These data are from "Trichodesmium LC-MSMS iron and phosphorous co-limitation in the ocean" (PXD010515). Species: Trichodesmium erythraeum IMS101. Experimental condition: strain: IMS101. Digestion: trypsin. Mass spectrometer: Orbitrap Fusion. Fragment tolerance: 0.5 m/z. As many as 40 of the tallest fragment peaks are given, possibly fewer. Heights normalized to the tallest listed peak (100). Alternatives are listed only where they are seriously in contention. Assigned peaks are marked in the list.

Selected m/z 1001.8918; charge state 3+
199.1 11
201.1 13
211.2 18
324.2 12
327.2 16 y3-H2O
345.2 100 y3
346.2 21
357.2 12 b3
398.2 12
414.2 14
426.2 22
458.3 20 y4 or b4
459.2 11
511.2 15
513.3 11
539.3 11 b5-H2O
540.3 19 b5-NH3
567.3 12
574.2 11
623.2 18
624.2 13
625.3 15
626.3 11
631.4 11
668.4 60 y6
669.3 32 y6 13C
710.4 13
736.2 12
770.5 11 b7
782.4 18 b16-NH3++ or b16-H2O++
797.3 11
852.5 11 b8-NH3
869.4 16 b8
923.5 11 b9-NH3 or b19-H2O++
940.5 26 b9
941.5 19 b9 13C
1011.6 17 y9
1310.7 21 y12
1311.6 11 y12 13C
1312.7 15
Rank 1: DKITVNVVAPGAAENTIGLEETIPLLPTK - 0.90
Calculated mass: 3002.6540 Da; Mass error: -0.1 ppm; Share of listed intensity explained: 59%; Bond coverage: 8 of 28; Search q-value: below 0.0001; Residues the ladder does not order: D1-I3, T4-V7, P10-I17, G18-E20, E21-I23, P24-L26, P27-K29